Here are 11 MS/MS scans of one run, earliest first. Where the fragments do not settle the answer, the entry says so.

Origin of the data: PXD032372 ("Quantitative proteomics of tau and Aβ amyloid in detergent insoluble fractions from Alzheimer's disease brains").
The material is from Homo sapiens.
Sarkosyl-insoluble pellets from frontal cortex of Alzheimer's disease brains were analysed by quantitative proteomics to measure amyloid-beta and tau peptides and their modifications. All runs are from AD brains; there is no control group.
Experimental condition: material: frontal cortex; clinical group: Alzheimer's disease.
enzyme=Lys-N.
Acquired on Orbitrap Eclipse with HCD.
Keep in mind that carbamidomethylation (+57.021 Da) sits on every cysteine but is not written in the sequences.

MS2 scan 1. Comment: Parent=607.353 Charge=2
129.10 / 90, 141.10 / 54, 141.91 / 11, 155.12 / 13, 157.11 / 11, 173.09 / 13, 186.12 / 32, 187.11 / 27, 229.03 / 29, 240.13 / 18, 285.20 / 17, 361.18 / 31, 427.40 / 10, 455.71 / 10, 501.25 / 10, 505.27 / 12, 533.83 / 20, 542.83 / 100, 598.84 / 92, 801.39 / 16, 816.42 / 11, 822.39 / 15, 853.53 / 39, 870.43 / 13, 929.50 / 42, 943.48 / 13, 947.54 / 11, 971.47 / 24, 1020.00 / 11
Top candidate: KRIAVVGEGRE
How sure: 0.90
Alternative assignments: none
Matched intensity: 32% | Bonds covered: 4 of 10
Marked peaks:
y3: 361.18
y8: 816.42
y9: 929.50
b2: 285.20
b8: 853.53
b10++: 533.83
precursor-NH3++: 598.84

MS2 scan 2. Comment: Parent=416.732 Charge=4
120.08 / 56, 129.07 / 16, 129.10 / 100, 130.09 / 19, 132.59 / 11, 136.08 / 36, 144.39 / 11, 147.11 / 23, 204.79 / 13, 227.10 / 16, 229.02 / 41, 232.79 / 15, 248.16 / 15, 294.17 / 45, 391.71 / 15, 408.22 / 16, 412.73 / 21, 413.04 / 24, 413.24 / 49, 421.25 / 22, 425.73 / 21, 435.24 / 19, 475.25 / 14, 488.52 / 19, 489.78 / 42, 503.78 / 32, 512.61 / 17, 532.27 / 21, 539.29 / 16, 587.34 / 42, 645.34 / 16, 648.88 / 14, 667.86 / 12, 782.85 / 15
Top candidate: KIDRLDGAHAPELTK
How sure: 0.90
Alternative assignments: none
Matched intensity: 40% | Bonds covered: 6 of 14
Marked peaks:
y1: 147.11
y2: 248.16
y5: 587.34
y5++: 294.17
y14+++: 512.61
b8++: 435.24
b9++: 503.78
b10++: 539.29
y1-H2O: 129.10
y1-NH3: 130.09
y12-H2O++: 645.34

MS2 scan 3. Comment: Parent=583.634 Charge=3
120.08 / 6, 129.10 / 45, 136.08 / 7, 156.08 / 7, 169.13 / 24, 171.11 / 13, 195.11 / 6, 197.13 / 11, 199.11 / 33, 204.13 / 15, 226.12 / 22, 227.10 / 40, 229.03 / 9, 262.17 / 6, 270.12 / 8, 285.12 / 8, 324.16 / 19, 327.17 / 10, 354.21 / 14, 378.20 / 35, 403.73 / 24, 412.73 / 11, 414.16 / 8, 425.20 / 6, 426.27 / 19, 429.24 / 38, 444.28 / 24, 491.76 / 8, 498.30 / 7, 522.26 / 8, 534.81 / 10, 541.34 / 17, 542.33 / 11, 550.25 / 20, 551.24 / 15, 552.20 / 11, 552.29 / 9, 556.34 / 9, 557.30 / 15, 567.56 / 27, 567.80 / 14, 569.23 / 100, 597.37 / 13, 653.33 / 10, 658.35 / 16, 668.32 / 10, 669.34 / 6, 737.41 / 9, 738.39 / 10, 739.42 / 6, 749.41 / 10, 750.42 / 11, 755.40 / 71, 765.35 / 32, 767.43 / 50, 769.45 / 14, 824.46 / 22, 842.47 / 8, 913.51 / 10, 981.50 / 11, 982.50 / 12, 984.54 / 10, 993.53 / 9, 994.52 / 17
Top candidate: KVQAAVGTSAAPVPSDNH
How sure: 0.90
Alternative assignments: none
Matched intensity: 24% | Bonds covered: 8 of 17
Marked peaks:
y1: 156.08
y2: 270.12
y5: 569.23
y5++: 285.12
y7: 765.35
b5: 498.30
b6: 597.37
b9: 842.47
b10: 913.51
b11: 984.54
y5-NH3: 552.20
b9-H2O: 824.46
b9-H2O++: 412.73
int(SAAP): 327.17
int(PSDN): 414.16
Further peaks fit a co-eluting peptide: KTITPPEPEPTGAPQKG (3+, m/z 583.31): y2 204.13, y4 429.24, b4 444.28, y6 557.30, y7 658.35, y8 755.40, b7 767.43, y10 981.50, b9 993.53

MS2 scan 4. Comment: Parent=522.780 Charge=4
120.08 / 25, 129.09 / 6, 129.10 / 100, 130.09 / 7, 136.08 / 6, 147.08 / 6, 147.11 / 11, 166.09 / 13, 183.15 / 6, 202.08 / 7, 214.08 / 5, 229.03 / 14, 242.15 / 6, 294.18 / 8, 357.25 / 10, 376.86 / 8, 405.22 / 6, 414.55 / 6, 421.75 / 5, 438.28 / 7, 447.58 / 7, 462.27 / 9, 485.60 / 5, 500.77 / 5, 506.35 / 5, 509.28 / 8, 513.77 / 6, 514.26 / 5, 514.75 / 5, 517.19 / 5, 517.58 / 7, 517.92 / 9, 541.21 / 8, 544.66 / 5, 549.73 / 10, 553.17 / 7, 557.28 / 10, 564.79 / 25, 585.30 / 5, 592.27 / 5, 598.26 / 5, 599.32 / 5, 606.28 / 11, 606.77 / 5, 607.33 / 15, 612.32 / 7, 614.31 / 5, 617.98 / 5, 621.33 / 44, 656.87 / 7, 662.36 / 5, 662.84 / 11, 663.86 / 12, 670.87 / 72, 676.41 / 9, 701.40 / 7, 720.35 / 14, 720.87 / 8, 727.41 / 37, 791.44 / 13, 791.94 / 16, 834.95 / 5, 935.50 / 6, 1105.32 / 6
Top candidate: KDKGTGREQQIVIQSSGGLS
How sure: 0.90
Alternative assignments: none
Matched intensity: 35% | Bonds covered: 8 of 19
Marked peaks:
b9++: 500.77
b10++: 564.79
b10+++: 376.86
b11++: 621.33
b11+++: 414.55
b12++: 670.87
b12+++: 447.58
b13++: 727.41
b14++: 791.44
b15++: 834.95
b18++: 935.50
b11-H2O++: 612.32
b12-NH3++: 662.36
int(SGG): 202.08
b14++ isotope: 791.94

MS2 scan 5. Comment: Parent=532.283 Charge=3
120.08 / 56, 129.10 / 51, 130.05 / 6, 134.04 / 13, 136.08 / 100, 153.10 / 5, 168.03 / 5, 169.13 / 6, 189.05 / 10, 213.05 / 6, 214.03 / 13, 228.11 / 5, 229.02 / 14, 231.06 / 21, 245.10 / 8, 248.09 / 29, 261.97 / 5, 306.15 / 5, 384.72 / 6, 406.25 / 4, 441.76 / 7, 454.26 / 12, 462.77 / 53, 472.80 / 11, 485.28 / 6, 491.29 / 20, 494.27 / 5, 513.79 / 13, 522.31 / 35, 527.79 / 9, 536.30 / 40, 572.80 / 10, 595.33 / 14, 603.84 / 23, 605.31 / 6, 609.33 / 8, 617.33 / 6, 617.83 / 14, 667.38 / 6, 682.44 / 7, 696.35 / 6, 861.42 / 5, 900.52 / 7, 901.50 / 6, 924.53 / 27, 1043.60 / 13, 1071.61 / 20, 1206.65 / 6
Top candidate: KVLRNAAGNFYIND
How sure: 0.90
Alternative assignments: none
Matched intensity: 55% | Bonds covered: 6 of 13
Marked peaks:
y1: 134.04
y2: 248.09
b6: 682.44
b9: 924.53
b9++: 462.77
b10: 1071.61
b10++: 536.30
b11++: 617.83
y2-NH3: 231.06
b9-NH3++: 454.26
b10-NH3++: 527.79
b11-NH3++: 609.33
a10: 1043.60
imm(F): 120.08
imm(Y): 136.08

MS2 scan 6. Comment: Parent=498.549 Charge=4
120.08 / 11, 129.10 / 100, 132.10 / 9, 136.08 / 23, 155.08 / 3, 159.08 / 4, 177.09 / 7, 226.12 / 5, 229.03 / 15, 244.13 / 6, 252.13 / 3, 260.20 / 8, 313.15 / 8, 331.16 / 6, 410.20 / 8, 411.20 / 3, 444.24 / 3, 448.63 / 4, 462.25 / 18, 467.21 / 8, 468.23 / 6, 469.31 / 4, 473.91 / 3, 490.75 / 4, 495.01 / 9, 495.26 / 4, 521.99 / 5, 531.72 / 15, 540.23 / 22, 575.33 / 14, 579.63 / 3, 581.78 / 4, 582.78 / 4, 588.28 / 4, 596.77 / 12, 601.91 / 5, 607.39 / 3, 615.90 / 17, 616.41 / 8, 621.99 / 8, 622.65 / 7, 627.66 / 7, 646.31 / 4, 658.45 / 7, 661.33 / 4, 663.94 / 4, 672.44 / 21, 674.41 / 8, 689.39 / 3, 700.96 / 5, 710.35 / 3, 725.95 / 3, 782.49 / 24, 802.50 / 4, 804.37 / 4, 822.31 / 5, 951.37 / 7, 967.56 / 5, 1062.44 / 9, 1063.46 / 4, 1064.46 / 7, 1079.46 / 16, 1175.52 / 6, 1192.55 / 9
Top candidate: KAIGVKPPRGILLYGPPGTG
How sure: 0.90
Alternative assignments: none
Matched intensity: 21% | Bonds covered: 5 of 19
Marked peaks:
y2: 177.09
y4: 331.16
b5: 469.31
b13++: 672.44
b13+++: 448.63
b15++: 782.49
b15+++: 521.99
y2-H2O: 159.08
y4-H2O: 313.15
y5-H2O: 410.20
b12-NH3++: 607.39
b13-NH3++: 663.94
int(GPP): 252.13
imm(Y): 136.08
Further peaks fit a co-eluting peptide: KEDRYEEEIKVLSDKL (4+, m/z 499.26): y1 132.10, y2 260.20, y4 462.25, y6 674.41, y7 802.50, b8 1079.46, b9 1192.55

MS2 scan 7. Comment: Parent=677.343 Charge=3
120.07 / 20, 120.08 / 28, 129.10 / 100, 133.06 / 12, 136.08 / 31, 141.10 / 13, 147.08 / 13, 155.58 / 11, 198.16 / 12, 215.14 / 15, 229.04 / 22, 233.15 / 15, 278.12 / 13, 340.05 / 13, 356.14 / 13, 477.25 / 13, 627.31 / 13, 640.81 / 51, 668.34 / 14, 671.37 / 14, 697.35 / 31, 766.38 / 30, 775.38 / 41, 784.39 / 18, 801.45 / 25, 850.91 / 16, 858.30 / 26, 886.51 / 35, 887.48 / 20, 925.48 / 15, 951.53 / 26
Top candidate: KGETKAFYPEEISSMVLT
How sure: 0.90
Alternative assignments: none
Matched intensity: 39% | Bonds covered: 6 of 17
Marked peaks:
y1: 120.07
y2: 233.15
b8: 925.48
b11++: 640.81
b12++: 697.35
b14++: 784.39
y2-H2O: 215.14
b14-H2O++: 775.38
int(PEE): 356.14
imm(F): 120.08
imm(Y): 136.08

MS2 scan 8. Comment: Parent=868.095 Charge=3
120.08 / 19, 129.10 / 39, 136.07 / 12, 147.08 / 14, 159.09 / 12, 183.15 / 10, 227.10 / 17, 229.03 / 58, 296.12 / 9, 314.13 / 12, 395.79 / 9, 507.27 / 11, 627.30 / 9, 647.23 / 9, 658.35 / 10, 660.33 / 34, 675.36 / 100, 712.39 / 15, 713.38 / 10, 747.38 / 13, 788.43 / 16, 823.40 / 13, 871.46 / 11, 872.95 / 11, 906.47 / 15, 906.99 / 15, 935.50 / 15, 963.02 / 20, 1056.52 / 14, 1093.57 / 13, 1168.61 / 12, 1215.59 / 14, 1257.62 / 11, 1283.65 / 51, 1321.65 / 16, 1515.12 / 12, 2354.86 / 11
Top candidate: KQLENVLDDLDPESAM(ox)LPAGFRQ
How sure: 0.90
Alternative assignments: none
Matched intensity: 47% | Bonds covered: 8 of 22
Marked peaks:
y1: 147.08
y4: 507.27
y6: 675.36
y7: 788.43
y10: 1093.57
y12++: 660.33
b6: 712.39
b10: 1168.61
b11: 1283.65
b2-H2O++: 120.08
int(PE): 227.10
int(PES-H2O): 296.12
int(PES): 314.13

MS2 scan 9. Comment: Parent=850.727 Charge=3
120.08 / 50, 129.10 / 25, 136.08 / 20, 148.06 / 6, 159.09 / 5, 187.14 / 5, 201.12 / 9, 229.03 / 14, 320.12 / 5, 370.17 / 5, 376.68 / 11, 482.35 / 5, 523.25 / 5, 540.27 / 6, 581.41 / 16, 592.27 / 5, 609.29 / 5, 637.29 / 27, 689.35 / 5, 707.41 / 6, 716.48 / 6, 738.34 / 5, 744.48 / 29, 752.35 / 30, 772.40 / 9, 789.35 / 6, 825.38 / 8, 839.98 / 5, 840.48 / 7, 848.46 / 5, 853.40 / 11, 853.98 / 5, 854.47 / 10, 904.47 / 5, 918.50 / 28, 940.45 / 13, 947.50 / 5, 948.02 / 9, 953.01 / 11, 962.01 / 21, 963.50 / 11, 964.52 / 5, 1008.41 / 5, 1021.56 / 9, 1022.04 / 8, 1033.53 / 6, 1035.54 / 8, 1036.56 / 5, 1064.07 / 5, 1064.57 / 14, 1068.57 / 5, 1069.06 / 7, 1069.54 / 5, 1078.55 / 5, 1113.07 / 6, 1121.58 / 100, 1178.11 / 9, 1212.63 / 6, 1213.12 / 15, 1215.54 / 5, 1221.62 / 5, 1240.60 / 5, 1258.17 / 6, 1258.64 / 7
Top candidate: KLCYVALDFEQEMATAASSSSLE
How sure: 0.60
Alternative assignments: anything else 0.40
Marked peaks:
y1: 148.06
b7: 848.46
b8: 963.50
imm(F): 120.08
imm(Y): 136.08

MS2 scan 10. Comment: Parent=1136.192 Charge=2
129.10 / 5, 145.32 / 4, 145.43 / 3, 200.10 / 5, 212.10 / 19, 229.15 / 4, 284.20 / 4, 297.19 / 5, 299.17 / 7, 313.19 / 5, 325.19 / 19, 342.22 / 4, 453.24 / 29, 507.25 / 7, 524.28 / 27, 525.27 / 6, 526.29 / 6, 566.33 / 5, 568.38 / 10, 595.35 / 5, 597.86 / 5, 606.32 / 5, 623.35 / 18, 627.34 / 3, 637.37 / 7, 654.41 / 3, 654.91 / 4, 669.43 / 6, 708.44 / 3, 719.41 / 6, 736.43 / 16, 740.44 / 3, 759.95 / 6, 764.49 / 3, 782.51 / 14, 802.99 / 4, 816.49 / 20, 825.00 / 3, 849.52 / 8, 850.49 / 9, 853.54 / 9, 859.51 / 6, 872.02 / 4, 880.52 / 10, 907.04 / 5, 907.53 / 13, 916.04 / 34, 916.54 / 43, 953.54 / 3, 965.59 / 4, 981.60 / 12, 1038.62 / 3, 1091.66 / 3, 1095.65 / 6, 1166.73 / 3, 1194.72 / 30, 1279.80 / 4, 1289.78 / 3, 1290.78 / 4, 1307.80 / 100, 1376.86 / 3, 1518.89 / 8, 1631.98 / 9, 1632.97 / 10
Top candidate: KLLGGVTIAQGGVLPNIQAVLLP
How sure: 0.99
Alternative assignments: none
Matched intensity: 80% | Bonds covered: 15 of 22
Marked peaks:
y2: 229.15
y13: 1290.78
b6: 568.38
b7: 669.43
b8: 782.51
b9: 853.54
b10: 981.60
b11: 1038.62
b12: 1095.65
b13: 1194.72
b13++: 597.86
b14: 1307.80
b14++: 654.41
b16: 1518.89
b16++: 759.95
b17: 1631.98
b17++: 816.49
b18++: 880.52
b19++: 916.04
b20++: 965.59
y8-NH3: 850.49
b8-H2O: 764.49
b14-H2O: 1289.78
b19-H2O++: 907.04
b19-NH3++: 907.53
a14: 1279.80
int(AQ): 200.10
int(PN): 212.10
int(LLG): 284.20
int(QAV): 299.17
int(IAQ): 313.19
int(LPN): 325.19
int(PNIQ): 453.24
int(PNIQA): 524.28
int(PNIQAV): 623.35
b14++ isotope: 654.91
b19++ isotope: 916.54
b17 isotope: 1632.97

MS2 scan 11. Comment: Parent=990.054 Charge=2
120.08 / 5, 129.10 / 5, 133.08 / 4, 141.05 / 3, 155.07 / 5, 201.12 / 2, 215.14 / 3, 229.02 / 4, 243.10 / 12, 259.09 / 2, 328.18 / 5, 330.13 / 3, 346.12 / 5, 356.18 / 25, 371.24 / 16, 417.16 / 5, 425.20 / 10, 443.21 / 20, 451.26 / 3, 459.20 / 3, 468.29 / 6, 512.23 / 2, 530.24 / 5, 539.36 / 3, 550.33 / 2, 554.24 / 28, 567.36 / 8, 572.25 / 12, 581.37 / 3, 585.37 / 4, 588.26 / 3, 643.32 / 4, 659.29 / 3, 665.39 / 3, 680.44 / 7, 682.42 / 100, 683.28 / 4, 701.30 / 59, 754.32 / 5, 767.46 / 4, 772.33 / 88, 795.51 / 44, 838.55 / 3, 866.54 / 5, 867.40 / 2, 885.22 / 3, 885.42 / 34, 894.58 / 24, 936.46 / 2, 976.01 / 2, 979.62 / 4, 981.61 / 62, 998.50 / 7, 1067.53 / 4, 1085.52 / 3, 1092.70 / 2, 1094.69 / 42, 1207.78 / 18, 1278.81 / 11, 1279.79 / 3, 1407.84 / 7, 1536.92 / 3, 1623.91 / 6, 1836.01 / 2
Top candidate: (ac)-AELSEEALLSVLPTIRVP
How sure: 0.99
Alternative assignments: none
Matched intensity: 87% | Bonds covered: 14 of 17
Marked peaks:
y2: 215.14
y3: 371.24
y5: 585.37
y6: 682.42
y7: 795.51
y8: 894.58
y9: 981.61
y10: 1094.69
y11: 1207.78
y12: 1278.81
y13: 1407.84
y15: 1623.91
b2: 243.10
b3: 356.18
b4: 443.21
b5: 572.25
b6: 701.30
b7: 772.33
b8: 885.42
b9: 998.50
b10: 1085.52
y5-H2O: 567.36
y6-NH3: 665.39
b4-H2O: 425.20
b5-H2O: 554.24
b6-H2O: 683.28
b7-H2O: 754.32
b8-H2O: 867.40
b10-H2O: 1067.53
a3: 328.18
int(LS): 201.12
int(EE): 259.09
int(EEA): 330.13
int(SEE): 346.12
int(SEEA): 417.16